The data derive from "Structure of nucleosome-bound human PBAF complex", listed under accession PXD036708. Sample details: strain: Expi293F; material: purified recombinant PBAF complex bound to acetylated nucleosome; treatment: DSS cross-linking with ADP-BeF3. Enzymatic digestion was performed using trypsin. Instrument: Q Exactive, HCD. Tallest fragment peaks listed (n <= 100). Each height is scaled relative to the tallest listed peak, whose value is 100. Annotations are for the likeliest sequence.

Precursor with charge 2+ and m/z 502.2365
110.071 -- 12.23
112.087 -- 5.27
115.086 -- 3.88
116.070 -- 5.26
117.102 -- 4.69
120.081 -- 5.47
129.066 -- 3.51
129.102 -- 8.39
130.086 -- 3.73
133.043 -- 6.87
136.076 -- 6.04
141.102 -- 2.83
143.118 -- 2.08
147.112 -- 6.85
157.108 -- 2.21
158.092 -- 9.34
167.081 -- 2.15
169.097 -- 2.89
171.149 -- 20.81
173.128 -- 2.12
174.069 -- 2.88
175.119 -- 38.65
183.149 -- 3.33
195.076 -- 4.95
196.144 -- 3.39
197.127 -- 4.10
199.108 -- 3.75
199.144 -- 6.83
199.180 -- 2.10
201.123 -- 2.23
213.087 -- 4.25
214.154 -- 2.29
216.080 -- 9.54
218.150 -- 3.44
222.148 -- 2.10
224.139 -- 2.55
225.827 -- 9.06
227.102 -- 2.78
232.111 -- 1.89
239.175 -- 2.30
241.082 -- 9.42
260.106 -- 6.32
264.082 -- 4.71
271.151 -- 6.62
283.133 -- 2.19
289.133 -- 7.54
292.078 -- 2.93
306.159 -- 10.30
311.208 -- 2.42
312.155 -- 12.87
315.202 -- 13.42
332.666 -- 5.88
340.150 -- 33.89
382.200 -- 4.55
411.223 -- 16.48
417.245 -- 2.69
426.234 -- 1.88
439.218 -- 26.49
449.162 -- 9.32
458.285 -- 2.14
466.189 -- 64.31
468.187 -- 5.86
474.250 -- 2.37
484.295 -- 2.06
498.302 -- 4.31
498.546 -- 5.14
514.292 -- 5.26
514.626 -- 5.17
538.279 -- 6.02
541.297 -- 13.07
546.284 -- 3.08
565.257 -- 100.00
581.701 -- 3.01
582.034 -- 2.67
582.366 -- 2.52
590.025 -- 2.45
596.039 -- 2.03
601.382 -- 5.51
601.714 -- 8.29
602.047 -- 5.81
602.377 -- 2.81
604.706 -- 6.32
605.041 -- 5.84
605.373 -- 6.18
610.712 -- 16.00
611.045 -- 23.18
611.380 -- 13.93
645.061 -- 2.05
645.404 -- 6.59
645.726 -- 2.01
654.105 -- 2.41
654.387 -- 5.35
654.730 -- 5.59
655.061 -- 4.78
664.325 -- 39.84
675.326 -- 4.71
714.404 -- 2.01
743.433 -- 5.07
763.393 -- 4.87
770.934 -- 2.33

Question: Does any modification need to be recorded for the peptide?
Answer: Yes, the peptide bears cyclisation to pyroglutamate on the N-terminus and carbamidomethylation on C6.

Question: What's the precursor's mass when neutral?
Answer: Subtract 1.00728 from the m/z and multiply the result by 2: 1002.458 Da.

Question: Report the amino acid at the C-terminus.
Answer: Arginine (R)

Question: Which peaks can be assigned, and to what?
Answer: 175.119 [y1 +R], 306.159 [y2 +M], 466.189 [y3 +C[+57.0215]], 565.257 [y4 +V], 283.133 [y4 2+], 664.325 [y5 +V], 332.666 [y5 2+], 763.393 [y6 +V], 382.200 [y6 2+], 241.082 [b2 +[-17.0265]-QE], 340.150 [b3 +V], 439.218 [b4 +V], 157.108 [y1-H2O], 158.092 [y1-NH3], 289.133 [y2-NH3], 449.162 [y3-NH3], 213.087 [a2], 312.155 [a3], 411.223 [a4], 171.149 [int. VV-CO], 199.144 [int. VV], 232.111 [int. VC[+57.0215]-CO], 260.106 [int. VC[+57.0215]], 264.082 [int. C[+57.0215]M-CO], 292.078 [int. C[+57.0215]M], 112.087 [imm(R-NH3)], 133.043 [imm(C(cam))]

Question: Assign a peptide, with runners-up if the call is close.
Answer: [-17.0265]-QEVVVC[+57.0215]MR
How sure: secure

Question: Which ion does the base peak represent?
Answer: m/z 565.257: y4, the last 4 residues (VCMR), charge 1+.

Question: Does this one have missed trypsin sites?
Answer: There are none.